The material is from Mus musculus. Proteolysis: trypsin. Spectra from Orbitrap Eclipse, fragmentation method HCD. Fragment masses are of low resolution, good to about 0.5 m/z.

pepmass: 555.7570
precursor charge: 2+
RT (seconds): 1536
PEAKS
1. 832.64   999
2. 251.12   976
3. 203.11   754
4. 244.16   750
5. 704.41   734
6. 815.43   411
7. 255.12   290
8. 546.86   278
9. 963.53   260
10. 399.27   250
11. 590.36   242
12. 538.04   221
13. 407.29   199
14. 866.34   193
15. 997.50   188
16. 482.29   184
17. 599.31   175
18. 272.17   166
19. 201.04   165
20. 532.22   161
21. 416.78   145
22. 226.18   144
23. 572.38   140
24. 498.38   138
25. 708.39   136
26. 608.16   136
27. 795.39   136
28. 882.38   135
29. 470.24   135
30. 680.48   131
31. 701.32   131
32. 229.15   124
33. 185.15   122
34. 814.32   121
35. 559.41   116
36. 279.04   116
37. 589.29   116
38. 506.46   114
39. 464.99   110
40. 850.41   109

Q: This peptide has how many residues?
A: The peptide has 9 residues.

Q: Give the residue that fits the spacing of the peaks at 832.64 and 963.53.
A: Between the peaks lies a gap of 130.89, matching methionine (M), for which the residue mass is 131.04.

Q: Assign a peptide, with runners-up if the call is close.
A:
1. FMQNSC(cam)VPK	high

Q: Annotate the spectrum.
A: y2-18 226.18, y2 244.16, a2 251.12, b2 279.04, b3 407.29, y7(2+) 416.78, y8(2+) 482.29, precursor-18(2+) 546.86, y5-18 572.38, y5 or b5-18 590.36, y6 704.41, y7-17 815.43, y7 832.64, b7-17 850.41, y8 963.53

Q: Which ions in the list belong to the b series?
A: b2 and b3.

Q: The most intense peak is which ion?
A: Identity of m/z 832.64: y7 - the last 7 residues (QNSCVPK), charge 1+.

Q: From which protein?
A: G2/mitotic-specific cyclin-B1 (Ccnb1, P24860), residues 230 to 238.

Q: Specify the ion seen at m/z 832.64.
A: The signal at m/z 832.64 corresponds to y7, namely the last 7 residues (QNSCVPK), charge 1+.